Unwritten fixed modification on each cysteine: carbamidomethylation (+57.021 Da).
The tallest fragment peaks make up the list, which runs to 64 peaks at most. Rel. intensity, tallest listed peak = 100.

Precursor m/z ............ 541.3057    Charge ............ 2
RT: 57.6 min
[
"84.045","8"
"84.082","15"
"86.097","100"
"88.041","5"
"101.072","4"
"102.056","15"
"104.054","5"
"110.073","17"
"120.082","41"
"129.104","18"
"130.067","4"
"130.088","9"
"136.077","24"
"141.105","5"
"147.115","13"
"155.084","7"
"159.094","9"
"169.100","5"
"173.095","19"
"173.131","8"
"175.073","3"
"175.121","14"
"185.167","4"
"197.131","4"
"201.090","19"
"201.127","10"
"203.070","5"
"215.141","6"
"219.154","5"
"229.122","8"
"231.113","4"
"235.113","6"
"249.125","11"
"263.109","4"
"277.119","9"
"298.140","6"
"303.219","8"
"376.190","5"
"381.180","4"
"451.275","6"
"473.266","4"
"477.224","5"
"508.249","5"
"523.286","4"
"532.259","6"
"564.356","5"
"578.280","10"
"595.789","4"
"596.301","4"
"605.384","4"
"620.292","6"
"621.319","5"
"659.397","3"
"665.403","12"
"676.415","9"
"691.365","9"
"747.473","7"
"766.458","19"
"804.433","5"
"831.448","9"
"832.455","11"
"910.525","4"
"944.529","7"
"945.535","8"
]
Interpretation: DSLTTLYLR (prob. 90%)
Mods: none
Precursor error: +14.2 ppm
Matched intensity: 31%
Backbone bonds with an ion: 6 of 8
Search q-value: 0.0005
Taxon: Homo sapiens
Specificity: one end was not made by the enzyme
Assignments: 86.10 imm L/I, 88.04 a1+, 136.08 imm Y, 175.07 a2+, 175.12 y1+, 203.07 b2+, 298.14 b3-H2O+, 451.28 y3+, 564.36 y4+, 665.40 y5+, 766.46 y6+

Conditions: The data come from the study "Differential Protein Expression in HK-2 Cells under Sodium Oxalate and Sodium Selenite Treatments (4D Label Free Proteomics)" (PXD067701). In terms of species, the sample is from Homo sapiens. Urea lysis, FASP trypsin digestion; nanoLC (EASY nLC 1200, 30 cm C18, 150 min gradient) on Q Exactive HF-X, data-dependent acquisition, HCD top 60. Cleavage enzyme: trypsin. Tandem mass spectra were obtained by HCD.